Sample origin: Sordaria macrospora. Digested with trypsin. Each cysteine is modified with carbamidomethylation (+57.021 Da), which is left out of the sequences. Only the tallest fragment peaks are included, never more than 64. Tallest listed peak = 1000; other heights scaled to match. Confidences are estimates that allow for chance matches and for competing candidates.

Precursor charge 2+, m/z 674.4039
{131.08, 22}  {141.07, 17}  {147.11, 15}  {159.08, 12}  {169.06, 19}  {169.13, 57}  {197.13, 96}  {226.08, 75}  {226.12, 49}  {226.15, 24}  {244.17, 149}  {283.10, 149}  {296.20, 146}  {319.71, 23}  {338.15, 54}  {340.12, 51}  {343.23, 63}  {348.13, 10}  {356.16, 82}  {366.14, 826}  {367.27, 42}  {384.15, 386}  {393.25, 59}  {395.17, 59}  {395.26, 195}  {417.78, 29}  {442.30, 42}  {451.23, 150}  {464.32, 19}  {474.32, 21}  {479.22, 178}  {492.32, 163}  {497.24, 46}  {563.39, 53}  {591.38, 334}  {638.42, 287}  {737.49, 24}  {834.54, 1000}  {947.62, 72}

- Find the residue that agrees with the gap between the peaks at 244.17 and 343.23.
  The two peaks differ by 99.06; this matches valine (V), residue mass 99.07.

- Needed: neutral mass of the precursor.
  Computed: 1346.793 Da. Method: (m/z − 1.00728) × 2.

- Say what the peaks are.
  147.11 → y(1)+ +K
244.17 → y(2)+ +P
343.23 → y(3)+ +V
442.30 → y(4)+ +V
638.42 → y(6)+ +PV
737.49 → y(7)+ +V
834.54 → y(8)+ +P
417.78 → y(8)++
947.62 → y(9)+ +L
474.32 → y(9)++
226.15 → y(2)-H2O+
169.06 → b(2)-NH3+
226.08 → b(3)-NH3+
283.10 → b(4)-NH3+
384.15 → b(5)-NH3+
497.24 → b(6)-NH3+
131.08 → GT-CO internal
141.07 → GT-H2O internal
159.08 → GT internal
169.13 → PV-CO internal
197.13 → PV internal
296.20 → VPV internal
393.25 → PVPV internal
395.26 → VPVV internal
492.32 → PVPVV internal
591.38 → PVPVVV internal

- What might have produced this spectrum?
  ANGGTLPVPVVVPK - high, 98%